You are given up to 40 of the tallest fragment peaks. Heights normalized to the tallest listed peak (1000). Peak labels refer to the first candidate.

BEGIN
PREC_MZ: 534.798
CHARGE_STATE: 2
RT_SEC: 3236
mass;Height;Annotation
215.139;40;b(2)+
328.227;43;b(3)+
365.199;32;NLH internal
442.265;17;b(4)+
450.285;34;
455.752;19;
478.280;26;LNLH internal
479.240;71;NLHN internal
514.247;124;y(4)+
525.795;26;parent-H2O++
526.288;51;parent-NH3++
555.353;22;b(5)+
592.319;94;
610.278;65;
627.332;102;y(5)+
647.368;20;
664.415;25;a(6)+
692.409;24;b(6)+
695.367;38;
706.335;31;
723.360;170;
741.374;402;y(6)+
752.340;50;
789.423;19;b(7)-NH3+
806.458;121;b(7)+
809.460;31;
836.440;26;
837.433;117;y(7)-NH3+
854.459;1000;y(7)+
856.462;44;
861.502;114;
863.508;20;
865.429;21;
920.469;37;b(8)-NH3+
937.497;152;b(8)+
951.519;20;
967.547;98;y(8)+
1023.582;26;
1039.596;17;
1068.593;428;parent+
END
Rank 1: TLLNLHNMI
Match confidence: confident
Other candidates: nothing close
PTMs: none
Chemical formula: C47H81N13O13S
Monoisotopic mass: 1067.5798 Da
Explained intensity: 78%
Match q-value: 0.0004
Source protein: Amino acid transporter heavy chain SLC3A1 (SLC3A1, Q07837)
Precursor neutral mass: 1067.581 Da
Residues whose order the peaks leave open: none

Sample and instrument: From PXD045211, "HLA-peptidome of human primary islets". The sample was obtained from Homo sapiens. Recorded for this sample: material: pancreatic islets; clinical group: non-diabetic donor; treatment: none (untreated); extract: HLA class I-bound peptides (W6/32 immunoprecipitation). No protease step here; the peptides were measured undigested. Measured on timsTOF SCP.